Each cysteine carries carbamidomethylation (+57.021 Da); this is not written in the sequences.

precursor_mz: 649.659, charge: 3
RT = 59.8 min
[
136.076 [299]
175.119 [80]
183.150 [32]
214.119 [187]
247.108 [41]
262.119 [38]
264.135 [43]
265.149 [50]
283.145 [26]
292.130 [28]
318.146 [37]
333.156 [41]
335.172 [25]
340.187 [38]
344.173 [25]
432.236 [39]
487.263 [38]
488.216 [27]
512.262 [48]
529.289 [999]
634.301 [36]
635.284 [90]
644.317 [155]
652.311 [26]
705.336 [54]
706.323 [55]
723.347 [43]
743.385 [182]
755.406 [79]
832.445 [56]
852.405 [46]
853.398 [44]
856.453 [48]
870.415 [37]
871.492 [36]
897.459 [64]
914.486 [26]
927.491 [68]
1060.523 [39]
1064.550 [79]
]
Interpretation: QYVNFAFYK(+43.01)VDPAWR
Probability correct: 0.90
Other possibilities: none
Formula: C94H127N23O23 | Explained intensity: 83% | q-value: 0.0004 | Neutral mass: 1945.955 Da | Order not shown by the fragments: Q1-Y2, V3-F5, A13-W14
Peak identities: 136.076 imm Y; 175.119 y1; 214.119 internal VN; 262.119 internal NF; 264.135 a2; 265.149 y4++; 292.130 b2; 333.156 internal NFA; 335.172 internal YK(+43.01); 344.173 y2-NH3; 432.236 y3; 488.216 b4-NH3; 512.262 y4-NH3; 529.289 y4; 634.301 b5-H2O; 635.284 b5-NH3; 644.317 y5; 652.311 b5; 705.336 b6-H2O; 706.323 b6-NH3; 723.347 b6; 743.385 y6; 852.405 b7-H2O; 853.398 b7-NH3; 870.415 b7; 897.459 y7-NH3; 914.486 y7; 1060.523 y8-NH3

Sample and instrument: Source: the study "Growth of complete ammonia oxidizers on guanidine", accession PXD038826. The sample was prepared from Candidatus Nitrospira inopinata. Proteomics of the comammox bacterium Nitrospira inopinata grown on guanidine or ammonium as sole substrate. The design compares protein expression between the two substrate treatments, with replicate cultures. Protease: trypsin. Which instrument and fragmentation? Q Exactive HF and HCD.